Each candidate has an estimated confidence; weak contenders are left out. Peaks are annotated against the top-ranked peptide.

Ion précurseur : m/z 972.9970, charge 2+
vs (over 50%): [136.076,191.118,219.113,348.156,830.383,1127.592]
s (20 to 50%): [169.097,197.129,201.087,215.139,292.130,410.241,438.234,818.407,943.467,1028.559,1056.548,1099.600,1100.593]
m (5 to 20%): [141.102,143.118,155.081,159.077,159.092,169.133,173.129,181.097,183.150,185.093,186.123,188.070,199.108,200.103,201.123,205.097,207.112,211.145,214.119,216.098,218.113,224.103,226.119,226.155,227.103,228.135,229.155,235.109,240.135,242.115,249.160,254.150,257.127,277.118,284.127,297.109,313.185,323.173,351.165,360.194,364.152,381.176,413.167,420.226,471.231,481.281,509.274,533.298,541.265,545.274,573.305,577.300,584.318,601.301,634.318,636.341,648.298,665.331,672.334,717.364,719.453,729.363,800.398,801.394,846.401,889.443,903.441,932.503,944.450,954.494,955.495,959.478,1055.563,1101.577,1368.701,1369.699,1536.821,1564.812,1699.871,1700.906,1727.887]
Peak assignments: {"y2 +QA": 218.113, "y3 +Y": 381.176, "y5 +PV": 577.300, "y6 +G": 634.318, "y8 +PS": 818.407, "y9 +A": 889.443, "b5": 471.231, "b6 +I": 584.318, "b8 +MD": 830.383, "b9 +L": 943.467, "b10 +I": 1056.548, "b11 +A": 1127.592, "b14 +PSG": 1368.701, "b16 +PV": 1564.812, "b17 +Y": 1727.887, "y2-H2O": 200.103, "y2-NH3": 201.087, "y3-NH3": 364.152, "y8-H2O": 800.398, "a10": 1028.559, "a11": 1099.600, "a16": 1536.821, "internal PSG-H2O": 224.103, "internal PSG": 242.115, "internal GPV": 254.150, "internal PVY": 360.194, "internal PSGPV": 438.234, "internal PSGPVY": 601.301, "imm Y": 136.076, "b14 isotope": 1369.699}
Potential peptides:
1. GGRAEIMDLIAPSGPVYQA (99%)
Mods: none | Molecular formula: C85H137N23O27S | Monoisotopic mass: 1943.9775 Da | Mass error: +1.0 ppm | Share of listed intensity explained: 41% | Observed mass: 1943.979 Da

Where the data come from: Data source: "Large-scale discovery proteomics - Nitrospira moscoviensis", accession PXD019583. Species of origin: Nitrospira moscoviensis. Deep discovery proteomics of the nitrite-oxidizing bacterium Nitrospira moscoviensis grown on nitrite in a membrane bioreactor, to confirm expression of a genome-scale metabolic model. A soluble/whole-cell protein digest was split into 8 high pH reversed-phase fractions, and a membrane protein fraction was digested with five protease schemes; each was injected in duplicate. Conditions of this sample: strain: M-1; genome: NZ_CP011801.1; material: cells; medium: NOB mineral salts medium with nitrite; setting: membrane bioreactor, steady state; extract: membrane protein fraction (DDM solubilised). Protein cleavage by chymotrypsin. Spectra from Q Exactive.